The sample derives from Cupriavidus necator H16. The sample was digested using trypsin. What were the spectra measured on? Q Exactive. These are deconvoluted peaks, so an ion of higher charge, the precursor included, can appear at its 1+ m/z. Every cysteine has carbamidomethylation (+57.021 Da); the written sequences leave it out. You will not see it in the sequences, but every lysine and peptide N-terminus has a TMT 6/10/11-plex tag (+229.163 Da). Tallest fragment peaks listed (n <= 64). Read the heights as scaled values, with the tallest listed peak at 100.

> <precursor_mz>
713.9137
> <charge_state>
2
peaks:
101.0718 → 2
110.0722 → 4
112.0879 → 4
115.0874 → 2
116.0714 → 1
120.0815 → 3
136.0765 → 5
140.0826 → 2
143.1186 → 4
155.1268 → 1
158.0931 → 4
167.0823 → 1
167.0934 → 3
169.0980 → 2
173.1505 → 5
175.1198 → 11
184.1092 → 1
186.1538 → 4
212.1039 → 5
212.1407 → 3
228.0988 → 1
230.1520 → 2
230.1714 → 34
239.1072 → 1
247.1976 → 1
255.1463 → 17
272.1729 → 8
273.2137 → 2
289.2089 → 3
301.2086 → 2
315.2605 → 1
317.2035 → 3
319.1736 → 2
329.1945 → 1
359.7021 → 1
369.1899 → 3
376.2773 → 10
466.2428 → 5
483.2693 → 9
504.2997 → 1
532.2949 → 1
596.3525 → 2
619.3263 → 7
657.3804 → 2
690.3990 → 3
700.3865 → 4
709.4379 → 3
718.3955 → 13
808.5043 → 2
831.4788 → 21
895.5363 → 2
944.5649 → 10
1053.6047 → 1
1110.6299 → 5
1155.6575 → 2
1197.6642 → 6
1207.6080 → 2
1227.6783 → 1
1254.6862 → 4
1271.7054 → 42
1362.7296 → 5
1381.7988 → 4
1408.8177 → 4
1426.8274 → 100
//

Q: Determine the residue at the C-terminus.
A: R, that is, arginine.

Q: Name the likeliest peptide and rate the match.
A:
* SGGTSVLIPNPR 99%

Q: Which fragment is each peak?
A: immonium R-17 (112.0879), y1-17 (158.0931), y1 (175.1198), intact tag (230.1714), y2-17 (255.1463), y2 (272.1729), a1 (289.2089), b1 (317.2035), y3-17 (369.1899), y4-17 (466.2428), y4 (483.2693), a4 (504.2997), b4 (532.2949), y5 (596.3525), b5 (619.3263), a6 (690.3990), b6-18 (700.3865), y6 (709.4379), b6 (718.3955), y7 (808.5043), b7 (831.4788), y8 (895.5363), b8 (944.5649), y10 (1053.6047), y11 (1110.6299), b10 (1155.6575), parent (1426.8274)

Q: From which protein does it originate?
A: Long-chain-fatty-acid--CoA ligase (fadD3, Q0K6K9), residues 278 to 289.

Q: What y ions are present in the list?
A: y1, y2, y4, y5, y6, y7, y8, y10 and y11.